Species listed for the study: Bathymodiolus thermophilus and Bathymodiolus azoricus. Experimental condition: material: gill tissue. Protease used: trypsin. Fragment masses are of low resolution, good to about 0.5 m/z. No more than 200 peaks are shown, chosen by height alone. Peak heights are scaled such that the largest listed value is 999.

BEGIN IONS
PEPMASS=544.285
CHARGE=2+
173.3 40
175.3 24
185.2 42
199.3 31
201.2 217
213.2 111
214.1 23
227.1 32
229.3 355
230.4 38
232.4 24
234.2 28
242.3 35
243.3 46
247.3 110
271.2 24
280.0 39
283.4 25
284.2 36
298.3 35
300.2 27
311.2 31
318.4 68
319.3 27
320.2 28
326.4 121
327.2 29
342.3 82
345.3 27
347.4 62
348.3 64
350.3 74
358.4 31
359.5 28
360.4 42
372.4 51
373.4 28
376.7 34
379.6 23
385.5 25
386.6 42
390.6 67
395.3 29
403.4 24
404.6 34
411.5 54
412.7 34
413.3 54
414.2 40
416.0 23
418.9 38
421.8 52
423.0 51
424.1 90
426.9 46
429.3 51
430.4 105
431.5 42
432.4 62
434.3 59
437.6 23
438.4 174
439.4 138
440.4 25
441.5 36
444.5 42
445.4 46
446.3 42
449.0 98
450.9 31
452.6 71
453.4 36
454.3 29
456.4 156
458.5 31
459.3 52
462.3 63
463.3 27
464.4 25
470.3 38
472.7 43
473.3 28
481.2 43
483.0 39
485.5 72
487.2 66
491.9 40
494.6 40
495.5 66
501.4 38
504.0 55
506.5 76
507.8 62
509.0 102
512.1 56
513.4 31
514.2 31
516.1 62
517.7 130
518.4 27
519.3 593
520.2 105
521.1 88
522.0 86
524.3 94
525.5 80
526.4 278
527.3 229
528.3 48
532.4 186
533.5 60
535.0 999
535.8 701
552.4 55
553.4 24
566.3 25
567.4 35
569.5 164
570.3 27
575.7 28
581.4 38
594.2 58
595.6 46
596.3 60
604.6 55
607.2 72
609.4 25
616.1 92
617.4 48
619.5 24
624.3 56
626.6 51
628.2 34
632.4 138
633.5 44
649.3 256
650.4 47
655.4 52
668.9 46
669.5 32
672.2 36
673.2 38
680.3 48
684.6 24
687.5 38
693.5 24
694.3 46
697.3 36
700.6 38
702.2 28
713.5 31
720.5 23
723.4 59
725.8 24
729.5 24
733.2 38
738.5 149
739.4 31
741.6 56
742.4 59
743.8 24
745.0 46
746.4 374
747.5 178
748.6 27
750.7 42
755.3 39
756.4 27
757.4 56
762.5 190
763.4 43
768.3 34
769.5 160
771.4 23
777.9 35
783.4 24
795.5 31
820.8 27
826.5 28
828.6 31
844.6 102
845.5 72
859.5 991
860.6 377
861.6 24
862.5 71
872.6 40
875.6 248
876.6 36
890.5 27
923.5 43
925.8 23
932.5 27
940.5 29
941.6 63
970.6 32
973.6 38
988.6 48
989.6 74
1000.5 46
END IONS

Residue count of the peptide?
The peptide has 10 residues.

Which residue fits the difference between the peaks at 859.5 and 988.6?
The residue mass of glutamate (E) is 129.0, which matches the gap of 129.1.

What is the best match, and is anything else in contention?
VELNLGDAEK
Reliability: 99%

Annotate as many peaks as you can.
m/z 535.0: precursor-H2O++
m/z 859.5: y(8)
m/z 519.3: y(5)
m/z 860.6: y(8) M+1
m/z 746.4: y(7)
m/z 229.3: b(2)
m/z 201.2: a(2)
m/z 747.5: y(7) M+1
m/z 438.4: b(4)-H2O
m/z 569.5: b(5)
m/z 456.4: b(4)
m/z 632.4: y(6)
m/z 430.4: y(8)++
m/z 520.2: y(5) M+1
m/z 342.3: b(3)
m/z 462.3: y(4)
m/z 941.6: b(9)
m/z 723.4: b(7)-H2O
m/z 988.6: y(9)
m/z 633.5: y(6) M+1
m/z 923.5: b(9)-H2O
m/z 463.3: y(4) M+1
m/z 570.3: b(5) M+1

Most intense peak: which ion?
Ion precursor-H2O++ is the peak at m/z 535.0: the whole peptide after loss of water.

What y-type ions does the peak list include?
y4, y5, y6, y7, y8 and y9.

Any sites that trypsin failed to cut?
Zero missed sites.